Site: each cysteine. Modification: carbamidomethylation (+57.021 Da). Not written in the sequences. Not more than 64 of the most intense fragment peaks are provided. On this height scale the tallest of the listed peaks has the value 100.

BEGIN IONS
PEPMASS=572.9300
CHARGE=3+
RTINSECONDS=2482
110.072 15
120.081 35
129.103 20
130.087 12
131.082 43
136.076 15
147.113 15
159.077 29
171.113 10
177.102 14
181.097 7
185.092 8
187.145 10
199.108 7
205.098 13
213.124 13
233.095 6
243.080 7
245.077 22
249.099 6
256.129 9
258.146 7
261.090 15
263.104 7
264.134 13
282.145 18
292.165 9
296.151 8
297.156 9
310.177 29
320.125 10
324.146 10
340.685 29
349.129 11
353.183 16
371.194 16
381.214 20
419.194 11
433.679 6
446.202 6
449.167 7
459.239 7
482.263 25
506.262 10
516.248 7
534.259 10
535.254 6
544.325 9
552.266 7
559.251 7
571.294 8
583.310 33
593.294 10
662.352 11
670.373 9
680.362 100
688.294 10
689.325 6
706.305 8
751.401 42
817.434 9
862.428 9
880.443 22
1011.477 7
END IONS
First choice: SAVGFN(deam)EMEAPTTAYK
P(correct): 99%
Alternatives: none close
Mods: deamidation on N6; Molecular formula: C75H113N17O27S; Calculated monoisotopic mass: 1715.7713 Da; Precursor error: -1.8 ppm; Bonds covered: 11 of 15; Source protein: Hematopoietic lineage cell-specific protein (HCLS1, P14317); Position in protein: 208-223; Organism: Homo sapiens; Order not shown by the fragments: S1-A2, G4-E7
Ion assignments:
imm. F: 120.08
y1-H2O: 129.10
y1-NH3: 130.09
a2: 131.08
imm. Y: 136.08
y1: 147.11
b2: 159.08
internal-AV: 171.11
internal-GF-CO: 177.10
internal-PT-H2O: 181.10
internal-PT: 199.11
internal-GF: 205.10
internal-EM-CO: 233.10
internal-EM-H2O: 243.08
internal-N(deam)E: 245.08
b3: 258.15
internal-EM: 261.09
internal-FN(deam): 263.10
y2-H2O: 292.17
b4-H2O: 297.16
y2: 310.18
internal-GFN(deam): 320.13
y6++: 340.69
internal-APTT: 371.19
y3: 381.21
internal-VGFN(deam): 419.19
internal-GFN(deam)E: 449.17
y4: 482.26
internal-PTTAY: 534.26
b6-H2O: 559.25
y5: 583.31
y6-H2O: 662.35
y6: 680.36
b7-H2O: 688.29
b7: 706.31
y7: 751.40
y8-H2O: 862.43
y8: 880.44
y9: 1011.48

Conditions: The origin of the sample is Homo sapiens. Digestion was done with trypsin. Fragmentation = HCD.